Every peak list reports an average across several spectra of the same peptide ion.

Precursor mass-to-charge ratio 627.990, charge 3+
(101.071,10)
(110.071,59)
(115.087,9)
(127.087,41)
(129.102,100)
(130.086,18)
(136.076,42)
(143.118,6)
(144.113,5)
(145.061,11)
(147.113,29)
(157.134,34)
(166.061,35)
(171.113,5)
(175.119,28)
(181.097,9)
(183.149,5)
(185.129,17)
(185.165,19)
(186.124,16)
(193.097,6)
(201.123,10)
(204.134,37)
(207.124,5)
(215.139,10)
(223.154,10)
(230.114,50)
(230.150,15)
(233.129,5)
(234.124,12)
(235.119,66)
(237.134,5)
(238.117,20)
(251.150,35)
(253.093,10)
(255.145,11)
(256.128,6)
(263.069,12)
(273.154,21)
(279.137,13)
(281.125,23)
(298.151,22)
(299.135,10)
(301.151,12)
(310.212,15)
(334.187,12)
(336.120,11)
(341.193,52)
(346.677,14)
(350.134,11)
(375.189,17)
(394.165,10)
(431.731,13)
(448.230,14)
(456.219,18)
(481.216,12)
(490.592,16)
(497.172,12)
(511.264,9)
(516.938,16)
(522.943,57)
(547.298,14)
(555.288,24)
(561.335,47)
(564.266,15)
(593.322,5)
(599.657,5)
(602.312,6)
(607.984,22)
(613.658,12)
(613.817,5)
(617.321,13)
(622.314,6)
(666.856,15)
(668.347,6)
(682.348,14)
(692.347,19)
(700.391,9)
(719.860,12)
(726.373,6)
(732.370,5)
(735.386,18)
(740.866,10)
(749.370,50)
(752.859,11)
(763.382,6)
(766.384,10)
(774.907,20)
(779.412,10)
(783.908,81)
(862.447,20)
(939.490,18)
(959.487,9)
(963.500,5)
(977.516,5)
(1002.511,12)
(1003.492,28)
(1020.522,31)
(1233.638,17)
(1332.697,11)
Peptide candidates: {"TK(mal)PHVNVGTIGHVDHGK": "99%"}
Modified residues: malonylation on K2
Calculated mass: 1880.9493 Da
Fragment annotation:
- y1-H2O, 129.102
- y15^2+, 783.908
- Imm-H, 110.071
- y15^3+, 522.943
- y3, 341.193
- y7, 749.370
- y2, 204.134
- b9, 1020.522
- y1, 147.113
- b9-NH3, 1003.492
- y5, 555.288
- y15-H2O^2+, 774.907
- b7, 862.447
- y6, 692.347
- y4, 456.219
- y14^2+, 735.386
- y1-NH3, 130.086
- y7^2+, 375.189
- y12, 1233.638
- y2-H2O, 186.124
- y14^3+, 490.592
- y13^2+, 666.856
- PHVN internal, 448.230
- y6^2+, 346.677
- PHVNV internal, 547.298
- y12^2+, 617.321
- b7^2+, 431.731
- PHV internal, 334.187
- b9-H2O, 1002.511
- y13, 1332.697
- b6, 763.382
- precursor-NH3^3+, 622.314
- y14-H2O^2+, 726.373
- y9, 963.500

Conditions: The biological source of the sample is Escherichia coli. Frag. method: HCD.